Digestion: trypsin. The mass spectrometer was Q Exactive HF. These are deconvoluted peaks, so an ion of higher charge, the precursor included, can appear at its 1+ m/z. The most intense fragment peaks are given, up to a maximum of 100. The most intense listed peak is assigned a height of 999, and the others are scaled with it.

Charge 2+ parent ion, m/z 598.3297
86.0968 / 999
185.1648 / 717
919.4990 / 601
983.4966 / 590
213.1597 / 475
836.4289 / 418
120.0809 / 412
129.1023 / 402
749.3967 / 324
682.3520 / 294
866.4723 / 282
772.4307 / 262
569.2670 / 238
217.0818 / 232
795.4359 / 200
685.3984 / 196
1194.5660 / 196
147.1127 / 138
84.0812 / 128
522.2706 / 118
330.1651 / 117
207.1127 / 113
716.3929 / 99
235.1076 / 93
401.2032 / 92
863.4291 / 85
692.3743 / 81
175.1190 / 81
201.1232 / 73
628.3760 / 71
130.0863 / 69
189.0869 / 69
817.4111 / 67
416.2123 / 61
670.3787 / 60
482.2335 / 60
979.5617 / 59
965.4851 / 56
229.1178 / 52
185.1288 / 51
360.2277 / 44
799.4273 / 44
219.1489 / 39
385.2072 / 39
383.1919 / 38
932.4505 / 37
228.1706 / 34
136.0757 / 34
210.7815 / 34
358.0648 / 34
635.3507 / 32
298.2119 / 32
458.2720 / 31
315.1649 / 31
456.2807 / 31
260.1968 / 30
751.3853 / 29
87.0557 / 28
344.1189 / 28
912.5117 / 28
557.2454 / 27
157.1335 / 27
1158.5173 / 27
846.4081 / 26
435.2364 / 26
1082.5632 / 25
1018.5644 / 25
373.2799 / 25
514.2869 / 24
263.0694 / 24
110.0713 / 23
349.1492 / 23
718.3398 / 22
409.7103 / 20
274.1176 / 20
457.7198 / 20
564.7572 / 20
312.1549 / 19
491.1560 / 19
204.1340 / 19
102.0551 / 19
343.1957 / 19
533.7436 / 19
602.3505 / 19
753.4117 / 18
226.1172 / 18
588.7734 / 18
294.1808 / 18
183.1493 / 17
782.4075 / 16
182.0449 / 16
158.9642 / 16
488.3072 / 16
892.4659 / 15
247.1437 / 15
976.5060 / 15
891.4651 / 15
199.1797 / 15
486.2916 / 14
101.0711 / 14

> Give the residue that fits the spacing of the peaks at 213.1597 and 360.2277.
Between the peaks lies a gap of 147.0680, matching phenylalanine (F), for which the residue mass is 147.0684.

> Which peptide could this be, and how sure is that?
{"IVFSGGLSM[+15.9949]LR": "confident, 99%"}

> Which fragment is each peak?
86.0968 Imm-L/I; 185.1648 a2; 919.4990 y9-CH4SO; 983.4966 y9; 213.1597 b2; 836.4289 y8; 120.0809 Imm-F; 749.3967 y7; 772.4307 y8-CH4SO; 685.3984 y7-CH4SO; 522.2706 y4; 207.1127 int FS-CO; 235.1076 int FS; 692.3743 y6; 175.1190 y1; 201.1232 int LS; 628.3760 y6-CH4SO; 965.4851 y9-H2O; 360.2277 b3; 219.1489 int VF-CO; 635.3507 y5; 458.2720 y4-CH4SO; 315.1649 int SGGL; 435.2364 y3; 1082.5632 y10; 1018.5644 y10-CH4SO; 349.1492 int FSGG; 409.7103 y8-H2O^2; 247.1437 int VF

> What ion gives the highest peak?
m/z 86.0968 is identified as Imm-L/I, representing the immonium ion of leucine or isoleucine.